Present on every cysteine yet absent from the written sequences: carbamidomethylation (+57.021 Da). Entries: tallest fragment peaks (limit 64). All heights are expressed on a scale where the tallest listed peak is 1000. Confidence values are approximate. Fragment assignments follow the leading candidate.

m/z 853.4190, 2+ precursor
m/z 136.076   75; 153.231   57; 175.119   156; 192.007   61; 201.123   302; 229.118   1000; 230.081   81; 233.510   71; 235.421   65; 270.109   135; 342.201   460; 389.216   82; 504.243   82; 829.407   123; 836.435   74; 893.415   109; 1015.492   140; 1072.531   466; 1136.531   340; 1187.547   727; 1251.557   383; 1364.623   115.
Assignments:
m/z 175.119: y1 +R
m/z 389.216: y3 +VD
m/z 504.243: y4 +D
m/z 893.415: y7 +M(ox)EL
m/z 1136.531: y10 +GSV
m/z 1251.557: y11 +D
m/z 1364.623: y12 +L
m/z 229.118: b2 +VE
m/z 342.201: b3 +L
m/z 829.407: y7-CH4SO
m/z 1072.531: y10-CH4SO
m/z 201.123: a2
Candidates, best first: {"VELLDGSVM(ox)ELDVDR": "almost certain"}
Modified residues: oxidation on M9
Chemical formula: C71H120N18O28S
Theoretical neutral mass: 1704.8240 Da
Intensity explained: 71%
Bond coverage: 8 of 14
Protein's organism: Trichoplusia ni
Precursor neutral mass: 1704.823 Da

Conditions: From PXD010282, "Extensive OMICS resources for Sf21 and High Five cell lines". Organisms in this study: Spodoptera frugiperda and Trichoplusia ni. Sample details: strain: High Five; material: cells; extract: tryptic peptides, high pH reversed-phase prefractionated; method: MaxQuant Andromeda peak list, HCD FTMS. Peptides were generated by digestion with trypsin. The peak lists were processed by MaxQuant, which moves fragments of known charge to their 1+ m/z.